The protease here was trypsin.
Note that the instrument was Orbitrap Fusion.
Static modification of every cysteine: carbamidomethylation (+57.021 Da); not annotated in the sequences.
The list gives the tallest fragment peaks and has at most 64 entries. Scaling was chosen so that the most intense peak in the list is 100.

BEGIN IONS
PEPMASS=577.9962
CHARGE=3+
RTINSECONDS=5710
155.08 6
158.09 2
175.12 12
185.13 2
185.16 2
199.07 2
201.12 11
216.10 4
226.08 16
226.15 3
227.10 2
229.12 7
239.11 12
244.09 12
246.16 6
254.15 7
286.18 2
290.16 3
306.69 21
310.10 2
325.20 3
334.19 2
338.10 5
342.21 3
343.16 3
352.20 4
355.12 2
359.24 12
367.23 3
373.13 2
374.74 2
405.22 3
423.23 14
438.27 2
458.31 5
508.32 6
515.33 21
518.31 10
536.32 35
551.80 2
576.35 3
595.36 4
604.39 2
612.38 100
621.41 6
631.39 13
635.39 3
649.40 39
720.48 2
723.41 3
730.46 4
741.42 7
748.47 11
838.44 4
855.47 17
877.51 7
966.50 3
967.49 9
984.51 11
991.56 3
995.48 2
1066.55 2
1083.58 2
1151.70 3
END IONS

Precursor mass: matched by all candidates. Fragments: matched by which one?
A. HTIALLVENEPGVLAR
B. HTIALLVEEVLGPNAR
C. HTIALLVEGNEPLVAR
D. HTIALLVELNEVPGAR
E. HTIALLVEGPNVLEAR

A; HTIALLVENEPGVLAR. The number of matched b and y ions is 21 for A, 14 for B, 15 for C, 14 for D and 14 for E.

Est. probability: 99%
Fragment annotation: PG internal = 155.08; y1-NH3 = 158.09; y1 = 175.12; IA internal = 185.13; VE-CO internal = 201.12; EN-CO internal = 216.10; EN-H2O internal = 226.08; EP internal = 227.10; VE internal = 229.12; b2 = 239.11; EN internal = 244.09; y2 = 246.16; PGV internal = 254.15; TIA internal = 286.18; y6 2+ = 306.69; b6 2+ = 325.20; b3-H2O = 334.19; y3-NH3 = 342.21; VEN internal = 343.16; b3 = 352.20; ENE-H2O internal = 355.12; y3 = 359.24; PGVL internal = 367.23; ENE internal = 373.13; b7 2+ = 374.74; b4-H2O = 405.22; b4 = 423.23; PGVLA internal = 438.27; y4 = 458.31; a5 = 508.32; y5 = 515.33; b5-H2O = 518.31; b5 = 536.32; b10-H2O 2+ = 551.80; y6-NH3 = 595.36; y6 = 612.38; a6 = 621.41; b6-H2O = 631.39; b6 = 649.40; a7 = 720.48; y7-H2O = 723.41; b7-H2O = 730.46; y7 = 741.42; b7 = 748.47; y8-NH3 = 838.44; y8 = 855.47; b8 = 877.51; y9-H2O = 966.50; y9-NH3 = 967.49; y9 = 984.51; b9 = 991.56; y10-NH3 = 1066.55; y10 = 1083.58